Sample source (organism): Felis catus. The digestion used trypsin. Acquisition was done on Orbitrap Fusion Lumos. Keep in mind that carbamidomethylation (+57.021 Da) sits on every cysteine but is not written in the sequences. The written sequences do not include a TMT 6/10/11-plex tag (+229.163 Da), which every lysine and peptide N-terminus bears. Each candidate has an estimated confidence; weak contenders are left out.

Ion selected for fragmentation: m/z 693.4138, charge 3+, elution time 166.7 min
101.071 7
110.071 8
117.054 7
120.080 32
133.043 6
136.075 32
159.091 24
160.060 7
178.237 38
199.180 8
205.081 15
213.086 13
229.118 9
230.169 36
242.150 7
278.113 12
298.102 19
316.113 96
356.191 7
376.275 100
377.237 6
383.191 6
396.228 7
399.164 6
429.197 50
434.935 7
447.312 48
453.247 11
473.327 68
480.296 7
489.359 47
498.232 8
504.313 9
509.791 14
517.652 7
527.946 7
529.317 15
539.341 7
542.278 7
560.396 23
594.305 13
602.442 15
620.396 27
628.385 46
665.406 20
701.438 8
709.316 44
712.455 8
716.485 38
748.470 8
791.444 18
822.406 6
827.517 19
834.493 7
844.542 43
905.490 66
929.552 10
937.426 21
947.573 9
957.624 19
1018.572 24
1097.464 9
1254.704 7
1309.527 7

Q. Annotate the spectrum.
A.
376.28 → y1
473.33 → y2
905.49 → b6
628.39 → b4
230.17 → cleaved tag
120.08 → F immonium
136.08 → Y immonium
620.40 → y3
1018.57 → b7
791.44 → b5
529.32 → b3
947.57 → y6
834.49 → y5

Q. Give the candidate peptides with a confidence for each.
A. DLAVYNLLLDVFPK, 0.99

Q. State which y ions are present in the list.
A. y1, y2, y3, y5 and y6.

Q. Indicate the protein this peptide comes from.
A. Evolutionarily conserved signaling intermediate in Toll pathway, mitochondrial (ECSIT, A0ABI7ZU16), residues 125 to 138.